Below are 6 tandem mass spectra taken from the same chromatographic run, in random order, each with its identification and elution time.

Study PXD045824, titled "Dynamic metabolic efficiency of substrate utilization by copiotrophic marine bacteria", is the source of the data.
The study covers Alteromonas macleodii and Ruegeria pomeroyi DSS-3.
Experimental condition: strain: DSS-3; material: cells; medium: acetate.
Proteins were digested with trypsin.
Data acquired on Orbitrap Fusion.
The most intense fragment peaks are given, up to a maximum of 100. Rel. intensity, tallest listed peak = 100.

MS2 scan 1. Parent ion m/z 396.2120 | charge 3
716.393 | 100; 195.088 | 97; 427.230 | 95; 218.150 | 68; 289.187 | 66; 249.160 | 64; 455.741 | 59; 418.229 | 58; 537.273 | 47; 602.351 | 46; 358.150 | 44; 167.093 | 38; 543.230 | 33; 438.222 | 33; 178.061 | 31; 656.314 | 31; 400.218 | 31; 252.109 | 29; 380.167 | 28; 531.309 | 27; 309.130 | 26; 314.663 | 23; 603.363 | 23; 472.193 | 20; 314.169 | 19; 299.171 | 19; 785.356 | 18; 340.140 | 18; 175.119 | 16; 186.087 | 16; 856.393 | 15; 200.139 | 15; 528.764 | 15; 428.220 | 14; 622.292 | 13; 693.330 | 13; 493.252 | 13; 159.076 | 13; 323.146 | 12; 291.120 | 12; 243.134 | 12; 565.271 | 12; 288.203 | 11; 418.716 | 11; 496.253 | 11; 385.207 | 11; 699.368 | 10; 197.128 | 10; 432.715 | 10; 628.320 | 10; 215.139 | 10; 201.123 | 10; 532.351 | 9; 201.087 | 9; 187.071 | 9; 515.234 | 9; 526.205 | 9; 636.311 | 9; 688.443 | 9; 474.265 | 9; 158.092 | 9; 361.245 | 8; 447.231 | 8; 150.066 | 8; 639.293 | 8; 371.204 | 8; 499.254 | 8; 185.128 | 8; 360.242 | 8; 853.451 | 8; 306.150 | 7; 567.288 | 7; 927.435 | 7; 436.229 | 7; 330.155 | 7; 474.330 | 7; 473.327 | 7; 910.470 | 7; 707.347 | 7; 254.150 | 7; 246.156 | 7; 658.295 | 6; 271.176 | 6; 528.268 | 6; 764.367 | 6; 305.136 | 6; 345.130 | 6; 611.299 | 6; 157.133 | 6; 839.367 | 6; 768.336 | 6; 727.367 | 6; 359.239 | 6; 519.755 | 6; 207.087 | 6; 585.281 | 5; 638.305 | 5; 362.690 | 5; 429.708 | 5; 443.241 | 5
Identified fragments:
y2: 218.150
y3: 289.187
y4: 418.229
y5: 531.309
y6: 602.351
y7: 716.393
y8: 853.451
y8++: 427.230
y9: 910.470
y9++: 455.741
y10++: 537.273
b5: 585.281
b6: 656.314
b7++: 385.207
y2-H2O: 200.139
y2-NH3: 201.123
y3-H2O: 271.176
y4-H2O: 400.218
y7-NH3: 699.368
y8-NH3++: 418.716
y9-NH3++: 447.231
y10-H2O++: 528.268
y10-NH3++: 528.764
b6-H2O: 638.305
b6-NH3: 639.293
a2: 249.160
a6: 628.320
int. AI-CO: 157.133
int. NA-CO: 158.092
int. GH-CO: 167.093
int. AI: 185.128
int. NA: 186.087
int. GH: 195.088
int. EA: 201.087
int. IE-CO: 215.139
int. IE: 243.134
int. HN: 252.109
int. NAI: 299.171
int. GHN: 309.130
int. AIE: 314.169
int. HNA: 323.146
int. YGH: 358.150
int. GHNA: 380.167
int. HNAI: 436.229
int. YGHN: 472.193
Shortlist:
#1 LYGHNAIEAAK (secure, 99%)
RT (min): 46.9

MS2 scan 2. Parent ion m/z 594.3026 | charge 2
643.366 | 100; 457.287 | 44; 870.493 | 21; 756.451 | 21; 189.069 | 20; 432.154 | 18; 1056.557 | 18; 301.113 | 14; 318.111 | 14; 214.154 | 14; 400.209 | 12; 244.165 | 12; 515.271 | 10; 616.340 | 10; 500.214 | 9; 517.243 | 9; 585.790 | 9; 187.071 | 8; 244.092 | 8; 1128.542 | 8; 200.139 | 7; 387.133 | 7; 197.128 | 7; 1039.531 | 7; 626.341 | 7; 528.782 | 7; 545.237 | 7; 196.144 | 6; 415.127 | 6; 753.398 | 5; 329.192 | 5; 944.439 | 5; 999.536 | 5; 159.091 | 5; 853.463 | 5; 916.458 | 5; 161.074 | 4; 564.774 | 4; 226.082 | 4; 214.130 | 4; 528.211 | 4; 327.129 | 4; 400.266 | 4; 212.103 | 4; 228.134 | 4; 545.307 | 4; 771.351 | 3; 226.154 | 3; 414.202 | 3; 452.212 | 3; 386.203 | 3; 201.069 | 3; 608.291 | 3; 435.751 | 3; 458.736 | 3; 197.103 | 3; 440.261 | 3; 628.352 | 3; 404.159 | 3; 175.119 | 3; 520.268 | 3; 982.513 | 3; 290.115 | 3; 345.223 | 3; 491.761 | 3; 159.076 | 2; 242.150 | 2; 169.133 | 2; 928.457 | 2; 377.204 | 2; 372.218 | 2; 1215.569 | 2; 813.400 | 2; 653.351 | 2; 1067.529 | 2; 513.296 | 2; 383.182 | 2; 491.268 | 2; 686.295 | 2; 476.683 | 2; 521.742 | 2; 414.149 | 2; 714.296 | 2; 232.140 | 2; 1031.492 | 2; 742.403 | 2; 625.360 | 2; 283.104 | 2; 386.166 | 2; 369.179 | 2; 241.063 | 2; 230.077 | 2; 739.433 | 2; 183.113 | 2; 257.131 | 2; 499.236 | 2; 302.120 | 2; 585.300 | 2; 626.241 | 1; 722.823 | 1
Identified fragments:
y2: 244.165
y3: 400.266
y4: 457.287
y5: 643.366
y6: 756.451
y7: 870.493
y7++: 435.751
y8: 999.536
y9: 1056.557
y9++: 528.782
b2: 189.069
b3: 318.111
b4: 432.154
b5: 545.237
b8: 944.439
y2-H2O: 226.154
y4-NH3: 440.261
y5-NH3: 626.341
y7-NH3: 853.463
y8-NH3: 982.513
y8-H2O++: 491.268
y8-NH3++: 491.761
y9-NH3: 1039.531
y9-NH3++: 520.268
b4-NH3: 415.127
b5-NH3: 528.211
b6-NH3: 714.296
a2: 161.074
a3: 290.115
a4: 404.159
a5: 517.243
precursor-H2O++: 585.300
precursor-NH3++: 585.790
int. GE-CO: 159.076
int. GE: 187.071
int. NI-CO: 200.139
int. GR: 214.130
int. EN-H2O: 226.082
int. NI: 228.134
int. EN: 244.092
int. GEN-H2O: 283.104
int. GEN: 301.113
int. WGR: 400.209
int. IWGR: 513.296
imm(W): 159.091
Shortlist:
#1 MGENIWGRPK (secure, 99%)
Probable second peptide in the scan: QIPNDSPDYHAAELGR, 3+, precursor 594.95. Ions: y1 175.119, y2 232.140, b2 242.150, y3 345.223, y5 545.307, y6 616.340, y7 753.398, y8 916.458, y9 1031.492, y10 1128.542, y11 1215.569
RT (min): 64.6

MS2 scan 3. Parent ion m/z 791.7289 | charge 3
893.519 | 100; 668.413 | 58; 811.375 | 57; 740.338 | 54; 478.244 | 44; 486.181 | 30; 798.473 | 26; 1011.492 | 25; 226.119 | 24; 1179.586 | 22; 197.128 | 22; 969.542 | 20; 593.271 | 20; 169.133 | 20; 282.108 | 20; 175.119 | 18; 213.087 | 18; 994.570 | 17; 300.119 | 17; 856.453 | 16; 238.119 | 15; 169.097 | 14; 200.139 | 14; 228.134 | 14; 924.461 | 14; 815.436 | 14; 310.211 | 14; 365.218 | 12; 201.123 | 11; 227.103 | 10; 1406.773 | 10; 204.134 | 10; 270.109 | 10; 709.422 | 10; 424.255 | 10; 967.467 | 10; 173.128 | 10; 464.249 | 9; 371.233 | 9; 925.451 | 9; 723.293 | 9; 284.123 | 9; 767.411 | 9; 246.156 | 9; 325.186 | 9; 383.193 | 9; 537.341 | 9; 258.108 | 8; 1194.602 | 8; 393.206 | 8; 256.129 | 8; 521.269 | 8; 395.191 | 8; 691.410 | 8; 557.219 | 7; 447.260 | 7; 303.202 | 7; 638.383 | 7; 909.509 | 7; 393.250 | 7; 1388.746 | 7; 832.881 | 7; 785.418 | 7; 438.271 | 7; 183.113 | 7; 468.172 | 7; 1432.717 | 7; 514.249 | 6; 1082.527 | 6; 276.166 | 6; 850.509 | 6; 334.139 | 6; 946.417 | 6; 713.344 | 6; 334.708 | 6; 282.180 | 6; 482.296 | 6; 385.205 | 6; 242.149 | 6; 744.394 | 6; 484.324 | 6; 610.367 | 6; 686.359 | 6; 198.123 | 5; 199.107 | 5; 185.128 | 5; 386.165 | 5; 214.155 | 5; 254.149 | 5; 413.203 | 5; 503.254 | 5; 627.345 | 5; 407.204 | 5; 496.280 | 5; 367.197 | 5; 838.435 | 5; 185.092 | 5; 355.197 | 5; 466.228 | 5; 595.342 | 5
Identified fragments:
y1: 175.119
y2: 276.166
y3: 407.204
y4: 478.244
y5: 593.271
y6: 740.338
y7: 811.375
y8: 924.461
y9: 1011.492
y10: 1082.527
y11: 1179.586
y16++: 832.881
b3: 228.134
b4: 325.186
b5: 424.255
b6: 537.341
b7: 638.383
b8: 709.422
b13: 1194.602
b8-H2O: 691.410
a3: 200.139
int. PAS-H2O: 238.119
int. GVP: 254.149
int. PAS: 256.129
int. SDP-H2O: 282.108
int. PEG: 284.123
int. SDP: 300.119
int. PVL: 310.211
int. AFD: 334.139
int. PVLTA: 482.296
int. PEGSD: 486.181
Shortlist:
#1 AGVPVLTAPEGSDPASLAFDAMTR (secure, 99%)
RT (min): 124.9

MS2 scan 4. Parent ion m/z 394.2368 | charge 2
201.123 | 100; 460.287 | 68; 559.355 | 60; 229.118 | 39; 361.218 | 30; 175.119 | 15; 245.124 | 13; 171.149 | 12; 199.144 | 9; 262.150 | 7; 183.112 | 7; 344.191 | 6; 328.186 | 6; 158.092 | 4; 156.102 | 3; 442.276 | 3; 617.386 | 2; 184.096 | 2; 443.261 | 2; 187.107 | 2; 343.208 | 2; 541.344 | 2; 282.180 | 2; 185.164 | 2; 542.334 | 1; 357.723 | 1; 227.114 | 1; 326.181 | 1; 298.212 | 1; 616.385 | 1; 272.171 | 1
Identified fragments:
y1: 175.119
y2: 262.150
y3: 361.218
y4: 460.287
y5: 559.355
b2: 229.118
b3: 328.186
y1-NH3: 158.092
y2-NH3: 245.124
y3-H2O: 343.208
y3-NH3: 344.191
y4-H2O: 442.276
y4-NH3: 443.261
y5-H2O: 541.344
y5-NH3: 542.334
a2: 201.123
int. VV-CO: 171.149
int. VS: 187.107
int. VV: 199.144
int. VVV: 298.212
Shortlist:
#1 DLVVVSR (secure, 99%)
RT (min): 57.7

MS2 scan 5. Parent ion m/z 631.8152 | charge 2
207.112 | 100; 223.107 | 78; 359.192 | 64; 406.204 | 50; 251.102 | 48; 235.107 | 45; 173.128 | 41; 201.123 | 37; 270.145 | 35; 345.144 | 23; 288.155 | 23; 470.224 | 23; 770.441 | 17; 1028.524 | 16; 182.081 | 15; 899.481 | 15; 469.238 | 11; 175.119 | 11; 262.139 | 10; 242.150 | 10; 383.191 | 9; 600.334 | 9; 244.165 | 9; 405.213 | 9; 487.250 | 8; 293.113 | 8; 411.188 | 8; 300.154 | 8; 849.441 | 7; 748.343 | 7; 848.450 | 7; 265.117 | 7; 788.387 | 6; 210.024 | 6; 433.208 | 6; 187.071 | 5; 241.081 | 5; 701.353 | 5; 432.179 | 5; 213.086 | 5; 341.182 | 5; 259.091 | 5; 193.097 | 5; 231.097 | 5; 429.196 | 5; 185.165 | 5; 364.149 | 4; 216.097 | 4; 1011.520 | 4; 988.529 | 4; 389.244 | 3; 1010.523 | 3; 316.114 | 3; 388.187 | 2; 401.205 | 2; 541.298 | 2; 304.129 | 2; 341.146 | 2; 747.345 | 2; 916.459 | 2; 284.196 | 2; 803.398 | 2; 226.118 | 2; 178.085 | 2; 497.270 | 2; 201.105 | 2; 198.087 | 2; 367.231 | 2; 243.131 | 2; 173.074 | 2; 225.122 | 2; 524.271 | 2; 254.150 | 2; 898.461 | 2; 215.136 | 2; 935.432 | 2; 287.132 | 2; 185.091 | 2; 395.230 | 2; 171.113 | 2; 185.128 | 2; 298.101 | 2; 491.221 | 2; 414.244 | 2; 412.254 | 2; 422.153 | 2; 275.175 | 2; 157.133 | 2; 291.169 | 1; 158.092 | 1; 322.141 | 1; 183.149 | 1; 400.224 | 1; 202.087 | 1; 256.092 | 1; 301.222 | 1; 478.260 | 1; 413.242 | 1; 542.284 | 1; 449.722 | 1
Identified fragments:
y2: 262.139
y3: 359.192
y4: 487.250
y5: 600.334
y7: 770.441
y8: 899.481
y9: 1028.524
b2: 235.107
b3: 364.149
y3-H2O: 341.182
y4-H2O: 469.238
y4-NH3: 470.224
a2: 207.112
int. GLI: 284.196
int. EEG-H2O: 298.101
int. EGL: 300.154
int. EEG: 316.114
int. QPD: 341.146
int. GLIQ: 412.254
int. EGLI: 413.242
int. YEE: 422.153
int. EEGL: 429.196
Shortlist:
#1 AYEEGLIQPDK (secure, 99%)
RT (min): 65.3

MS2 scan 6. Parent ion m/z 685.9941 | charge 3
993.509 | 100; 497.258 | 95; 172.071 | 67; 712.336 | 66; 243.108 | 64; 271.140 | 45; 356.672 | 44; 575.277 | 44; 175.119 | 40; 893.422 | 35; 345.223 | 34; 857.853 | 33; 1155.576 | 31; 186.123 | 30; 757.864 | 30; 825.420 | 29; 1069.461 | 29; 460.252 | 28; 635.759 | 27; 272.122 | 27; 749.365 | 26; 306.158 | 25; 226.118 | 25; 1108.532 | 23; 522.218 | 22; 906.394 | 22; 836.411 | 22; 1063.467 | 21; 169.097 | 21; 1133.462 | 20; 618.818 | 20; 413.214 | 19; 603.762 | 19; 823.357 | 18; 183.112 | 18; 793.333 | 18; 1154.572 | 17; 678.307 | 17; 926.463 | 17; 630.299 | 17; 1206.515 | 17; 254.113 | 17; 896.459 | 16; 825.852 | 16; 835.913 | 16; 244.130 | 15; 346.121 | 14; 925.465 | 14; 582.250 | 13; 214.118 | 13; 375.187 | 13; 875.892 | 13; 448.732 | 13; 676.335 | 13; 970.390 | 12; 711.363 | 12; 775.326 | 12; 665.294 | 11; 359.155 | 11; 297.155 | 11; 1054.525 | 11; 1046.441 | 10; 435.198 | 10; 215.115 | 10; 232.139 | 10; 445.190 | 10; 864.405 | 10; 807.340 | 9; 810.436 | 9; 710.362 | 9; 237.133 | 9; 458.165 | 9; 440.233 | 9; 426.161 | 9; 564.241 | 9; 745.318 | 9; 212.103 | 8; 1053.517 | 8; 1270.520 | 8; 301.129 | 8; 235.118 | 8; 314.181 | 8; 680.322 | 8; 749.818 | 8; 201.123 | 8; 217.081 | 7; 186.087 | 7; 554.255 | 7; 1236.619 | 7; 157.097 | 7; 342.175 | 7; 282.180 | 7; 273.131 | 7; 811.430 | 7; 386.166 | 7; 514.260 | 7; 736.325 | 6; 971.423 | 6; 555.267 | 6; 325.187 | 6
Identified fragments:
y1: 175.119
y3: 345.223
y4: 460.252
y5: 575.277
y6: 712.336
y6++: 356.672
y7: 825.420
y7++: 413.214
y8: 896.459
y8++: 448.732
y9: 993.509
y9++: 497.258
y10: 1108.532
y11++: 618.818
y12++: 676.335
y13++: 757.864
y15++: 835.913
y16++: 893.422
b2: 172.071
b3: 271.140
b4: 386.166
b10: 1063.467
b3-NH3: 254.113
b5-NH3: 426.161
b10-NH3: 1046.441
precursor-NH3+++: 680.322
int. GV: 157.097
int. PA: 169.097
int. DK: 244.130
int. GVD: 272.122
int. PAL: 282.180
int. DKD: 359.155
int. YDKD: 522.218
y15++ M+1: 836.411
Shortlist:
#1 NGVDGVYDKDPALHDDAVR (secure, 99%)
Probable second peptide in the scan: GGQVTDEVHYM[Oxidation]SATEEMR, 3+, precursor 685.96. Ions: b3 243.108, y2 306.158, b4 342.175, y3 435.198, y4 564.241, y5 665.294, y6 736.325, y7 823.357, y8 970.390, y9 1133.462, y10 1270.520
RT (min): 65.3